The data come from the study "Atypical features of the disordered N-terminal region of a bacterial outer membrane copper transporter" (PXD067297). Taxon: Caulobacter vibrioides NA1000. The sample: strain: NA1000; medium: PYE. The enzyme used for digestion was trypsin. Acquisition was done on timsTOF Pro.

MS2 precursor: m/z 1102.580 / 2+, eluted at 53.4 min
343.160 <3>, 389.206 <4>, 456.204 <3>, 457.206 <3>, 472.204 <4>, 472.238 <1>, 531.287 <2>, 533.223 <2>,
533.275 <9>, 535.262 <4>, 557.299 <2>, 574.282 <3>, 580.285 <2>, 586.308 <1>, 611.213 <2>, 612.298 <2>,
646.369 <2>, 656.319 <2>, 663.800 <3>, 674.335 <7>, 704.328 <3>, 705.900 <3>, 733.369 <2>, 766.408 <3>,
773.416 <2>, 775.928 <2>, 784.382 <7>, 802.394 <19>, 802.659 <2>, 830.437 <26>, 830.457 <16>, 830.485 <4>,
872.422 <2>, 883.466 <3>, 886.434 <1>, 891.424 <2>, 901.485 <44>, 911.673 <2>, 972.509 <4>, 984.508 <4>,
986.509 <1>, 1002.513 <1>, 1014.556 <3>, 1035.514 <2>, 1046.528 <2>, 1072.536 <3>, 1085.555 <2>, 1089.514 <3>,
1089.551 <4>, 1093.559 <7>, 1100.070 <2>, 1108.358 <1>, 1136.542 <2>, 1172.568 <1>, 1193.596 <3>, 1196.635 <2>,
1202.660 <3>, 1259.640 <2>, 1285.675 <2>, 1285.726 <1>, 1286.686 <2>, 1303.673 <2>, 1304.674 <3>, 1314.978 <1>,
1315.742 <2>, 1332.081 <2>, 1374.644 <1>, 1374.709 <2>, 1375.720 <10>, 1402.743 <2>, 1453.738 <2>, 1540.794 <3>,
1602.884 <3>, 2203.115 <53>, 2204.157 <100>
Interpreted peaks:
- 2204.157: precursor
- 901.485: y8
- 802.394: b8
- 830.457: y7
- 533.275: y4
- 674.335: b7
- 1093.559: precursor-H2O²⁺
- 784.382: b8-H2O
- 389.206: int. SLST
- 472.204: b5-H2O
- 1089.551: b11
- 984.508: b10-H2O
- 1304.674: b13 13C
- 883.466: y8-H2O
- 1540.794: b16-H2O
- 1072.536: b11-NH3
- 1014.556: y9
- 343.160: b4-H2O
- 1202.660: y11
- 1303.673: b13
- 1374.709: b14
- 1453.738: b15-H2O
- 656.319: b7-H2O
- 1286.686: b13-H2O 13C
- 1402.743: y13
- 1285.675: b13-H2O
- 646.369: y5
- 1315.742: y12
- 1002.513: b10
- 1172.568: b12-H2O
Proposed sequence: TGTTELAQSLSTLAPSINFPR
Conf.: 99%
Mods: none
Monoisotopic mass: 2203.1485 Da
Explained intensity: 59%
Backbone bonds with an ion: 10 of 20
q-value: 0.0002
From protein: TonB-dependent outer membrane receptor (CCNA_01738, A0A0H3C848)